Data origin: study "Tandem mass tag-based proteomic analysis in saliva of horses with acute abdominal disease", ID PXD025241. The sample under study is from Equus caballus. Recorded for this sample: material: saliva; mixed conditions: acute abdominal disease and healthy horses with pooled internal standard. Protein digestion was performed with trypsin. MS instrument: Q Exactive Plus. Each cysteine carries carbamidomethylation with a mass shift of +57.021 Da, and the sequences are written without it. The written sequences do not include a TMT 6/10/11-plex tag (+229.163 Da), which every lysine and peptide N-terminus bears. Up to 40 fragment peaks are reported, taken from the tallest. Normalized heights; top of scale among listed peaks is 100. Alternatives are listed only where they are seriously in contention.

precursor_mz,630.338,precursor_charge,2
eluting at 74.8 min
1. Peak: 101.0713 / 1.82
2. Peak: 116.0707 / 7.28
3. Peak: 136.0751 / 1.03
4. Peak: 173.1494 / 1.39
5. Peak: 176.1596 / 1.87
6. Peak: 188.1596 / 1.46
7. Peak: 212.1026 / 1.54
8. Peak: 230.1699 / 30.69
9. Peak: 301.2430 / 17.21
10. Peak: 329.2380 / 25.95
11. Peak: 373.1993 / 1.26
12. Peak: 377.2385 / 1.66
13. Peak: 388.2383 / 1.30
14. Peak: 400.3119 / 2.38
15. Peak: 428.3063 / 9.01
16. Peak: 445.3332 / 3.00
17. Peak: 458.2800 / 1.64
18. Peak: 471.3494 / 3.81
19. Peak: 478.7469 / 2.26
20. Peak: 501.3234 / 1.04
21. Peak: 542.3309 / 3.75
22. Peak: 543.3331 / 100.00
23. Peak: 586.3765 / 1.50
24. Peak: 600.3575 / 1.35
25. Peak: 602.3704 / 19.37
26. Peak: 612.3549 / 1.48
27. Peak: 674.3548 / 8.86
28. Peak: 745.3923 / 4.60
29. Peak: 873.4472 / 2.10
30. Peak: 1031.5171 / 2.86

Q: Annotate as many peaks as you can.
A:
y1+: 116.0707
b1+: 329.2380
b2+: 458.2800
b4+: 674.3548
b5+: 745.3923
b6+: 873.4472
b8+: 1031.5171
a1+: 301.2430
immonium Q: 101.0713
whole tag: 230.1699

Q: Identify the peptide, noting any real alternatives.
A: VETDAQTGLP, 99%

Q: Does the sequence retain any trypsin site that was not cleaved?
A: There are none.

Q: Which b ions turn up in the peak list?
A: b1, b2, b4, b5, b6 and b8.

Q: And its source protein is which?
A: BPI fold containing family A member 2 (BPIFA2, F7DU87), residues 158 to 167; it is shared, with other genes numbering 1.